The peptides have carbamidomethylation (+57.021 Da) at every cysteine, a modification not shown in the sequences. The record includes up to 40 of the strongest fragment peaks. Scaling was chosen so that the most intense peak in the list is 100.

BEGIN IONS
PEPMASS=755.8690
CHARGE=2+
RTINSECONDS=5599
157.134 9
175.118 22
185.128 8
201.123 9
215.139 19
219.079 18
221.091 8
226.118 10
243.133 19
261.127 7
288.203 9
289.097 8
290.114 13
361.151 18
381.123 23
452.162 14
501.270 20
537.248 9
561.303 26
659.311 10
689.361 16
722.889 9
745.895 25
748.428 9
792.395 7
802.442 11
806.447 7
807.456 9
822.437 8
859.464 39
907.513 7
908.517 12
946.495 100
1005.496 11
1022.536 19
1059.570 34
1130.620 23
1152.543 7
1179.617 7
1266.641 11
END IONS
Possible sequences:
1) YGCALSGLQGSEIR	confident
Monoisotopic mass: 1509.7246 Da
Precursor mass error: -0.7 ppm
Cleavages seen: 10 of 13
Protein: Heterodisulfide reductase subunit A (hdrA, O66715)
Residues: 182-195
Precursor neutral mass: 1509.723 Da
Peaks accounted for: 175.118 y1 | 288.203 y2 | 561.303 y5 | 689.361 y6 | 802.442 y7 | 859.464 y8 | 946.495 y9 | 1059.570 y10 | 1130.620 y11 | 221.091 b2 | 381.123 b3 | 452.162 b4 | 157.134 internal AL-CO | 185.128 internal AL | 201.123 internal LS | 215.139 internal EI-CO | 243.133 internal EI | 289.097 internal GCA

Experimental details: Taxonomy: Aquifex aeolicus. Recorded for this sample: strain: VF5; material: cells; medium: SME mineral medium with thiosulfate under H2/CO2; time: late exponential phase; extract: total protein extract (5% SDS), S-Trap digestion. The digest was prepared with trypsin. MS2 spectra: HCD, acquired on Q Exactive.